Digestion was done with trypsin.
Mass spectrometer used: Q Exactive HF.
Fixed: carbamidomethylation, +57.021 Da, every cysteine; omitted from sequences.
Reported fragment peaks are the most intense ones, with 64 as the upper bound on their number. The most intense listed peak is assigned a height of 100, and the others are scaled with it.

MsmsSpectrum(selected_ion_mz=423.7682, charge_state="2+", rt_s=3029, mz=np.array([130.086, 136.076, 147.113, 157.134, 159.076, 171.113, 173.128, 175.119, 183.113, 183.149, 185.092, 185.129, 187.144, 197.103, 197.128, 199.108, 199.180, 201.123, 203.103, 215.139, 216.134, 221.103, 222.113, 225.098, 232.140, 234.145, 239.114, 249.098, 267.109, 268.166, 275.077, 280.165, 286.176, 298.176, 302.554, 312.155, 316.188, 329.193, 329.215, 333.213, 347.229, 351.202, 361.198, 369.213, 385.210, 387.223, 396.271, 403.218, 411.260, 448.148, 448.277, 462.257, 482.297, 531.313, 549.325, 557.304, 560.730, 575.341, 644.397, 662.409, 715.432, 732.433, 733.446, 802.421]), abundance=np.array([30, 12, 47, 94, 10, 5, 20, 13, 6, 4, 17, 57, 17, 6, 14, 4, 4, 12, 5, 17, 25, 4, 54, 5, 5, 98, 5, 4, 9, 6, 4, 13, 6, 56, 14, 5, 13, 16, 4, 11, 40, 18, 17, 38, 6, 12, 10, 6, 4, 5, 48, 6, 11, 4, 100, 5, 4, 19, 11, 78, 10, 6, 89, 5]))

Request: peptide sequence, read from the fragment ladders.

Precursor (2+) at m/z 423.7682: neutral mass 845.522 Da.

The y ladder begins at 19.018 (water plus a proton) and is read from the C-terminus:
y1 147.113: +128.095 = K
y2 234.145: +87.032 = S
y3 347.229: +113.084 = L/I
y4 448.277: +101.048 = T
y5 549.325: +101.048 = T
y6 662.409: +113.084 = L/I
y7 733.446: +71.037 = A
From: last y ion; to: whole peptide (MH+); difference: 113.08 = L/I

The matched peptide is IAITTLSK, calculated mass 845.522 Da. Caveat: nothing in these steps tells L from I.

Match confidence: confident
Ions assigned: y1 = 147.113, y2 = 234.145, y3 = 347.229, y4 = 448.277, y5 = 549.325, y6 = 662.409, y7 = 733.446, b2 = 185.129, y1-NH3 = 130.086, y2-H2O = 216.134, y3-H2O = 329.215, y5-H2O = 531.313, y6-H2O = 644.397, y7-H2O = 715.432, b5-H2O = 482.297, a2 = 157.134, internal LS-CO = 173.128, internal LS-H2O = 183.113, internal TT-H2O = 185.092, internal IT-CO = 187.144, internal IT-H2O = 197.128, internal LS = 201.123, internal TT = 203.103, internal IT = 215.139, internal AIT-H2O = 268.166, internal AIT = 286.176, internal ITT-H2O = 298.176, internal ITT = 316.188, internal AITT = 387.223, internal TTLS = 403.218